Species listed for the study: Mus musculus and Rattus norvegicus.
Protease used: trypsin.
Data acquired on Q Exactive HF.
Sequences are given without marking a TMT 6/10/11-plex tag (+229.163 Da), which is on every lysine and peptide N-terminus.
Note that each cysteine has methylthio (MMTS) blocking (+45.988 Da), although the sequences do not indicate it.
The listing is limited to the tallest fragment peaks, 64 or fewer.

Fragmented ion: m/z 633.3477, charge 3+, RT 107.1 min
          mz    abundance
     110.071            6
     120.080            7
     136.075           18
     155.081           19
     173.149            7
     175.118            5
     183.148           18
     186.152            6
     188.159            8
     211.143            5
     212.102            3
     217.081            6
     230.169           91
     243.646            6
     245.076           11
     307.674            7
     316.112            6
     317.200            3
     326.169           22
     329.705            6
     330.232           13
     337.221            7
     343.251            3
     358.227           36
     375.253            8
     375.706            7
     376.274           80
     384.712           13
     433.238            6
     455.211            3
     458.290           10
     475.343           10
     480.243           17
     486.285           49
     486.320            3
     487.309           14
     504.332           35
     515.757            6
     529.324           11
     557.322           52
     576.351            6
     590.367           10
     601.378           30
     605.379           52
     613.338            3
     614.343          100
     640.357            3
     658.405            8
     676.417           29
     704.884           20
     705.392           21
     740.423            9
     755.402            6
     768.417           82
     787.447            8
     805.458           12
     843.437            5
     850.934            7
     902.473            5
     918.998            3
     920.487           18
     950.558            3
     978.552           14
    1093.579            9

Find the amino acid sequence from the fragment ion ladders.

The 3+ precursor ion, m/z 633.3477, has neutral mass 1897.021 Da.

We read the y series from the C-terminus, starting from water plus a proton (19.018):
y1 376.274: +357.256 = K(+229.16)
y2 504.332: +128.058 = Q
y3 605.379: +101.047 = T
y4 676.417: +71.038 = A
y5 805.458: +129.041 = E
y6 920.487: +115.029 = D
Taking the last y ion from MH+ leaves 977.54 = an unread stretch

b ions in order from the N-terminus, measured from a proton (1.007):
b1 358.227: +357.220 = Q with the terminal +229.16
b2 486.285: +128.058 = Q
b3 557.322: +71.037 = A
b4 614.343: +57.021 = G
b6 768.417: +154.074 = a gap (could be G + P, in either order)
b8 978.552: +210.135 = a gap (could be L/I + P, in either order)
b9 1093.579: +115.027 = D

From these steps alone: QQAG(154.074 Da)(210.135 Da)DEATQK.

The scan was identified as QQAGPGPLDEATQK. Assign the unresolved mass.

PG weighs 154.074, for the gap of 154.074.
PL weighs 210.137, for the gap of 210.135.
Calculated mass 1897.031 Da; observed 1897.021 Da.

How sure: 0.99
Peak labels: int GP = 155.081 | int PL-28 = 183.148 | int PL = 211.143 | int GPG = 212.102 | int DE-28 = 217.081 | cleaved tag = 230.169 | int DE = 245.076 | int DEA = 316.112 | int PLD = 326.169 | y4-18^2+ = 329.705 | a1 = 330.232 | b1 = 358.227 | y1 = 376.274 | int PLDE = 455.211 | a2 = 458.290 | int PGPLD = 480.243 | b2 = 486.285 | y2-18 = 486.320 | y2-17 = 487.309 | y2 = 504.332 | a3 = 529.324 | b3 = 557.322 | y3 = 605.379 | b4 = 614.343 | y4-18 = 658.405 | y4 = 676.417 | a6 = 740.423 | b6 = 768.417 | y5-18 = 787.447 | y5 = 805.458 | y6-18 = 902.473 | y6 = 920.487 | a8 = 950.558 | b8 = 978.552 | b9 = 1093.579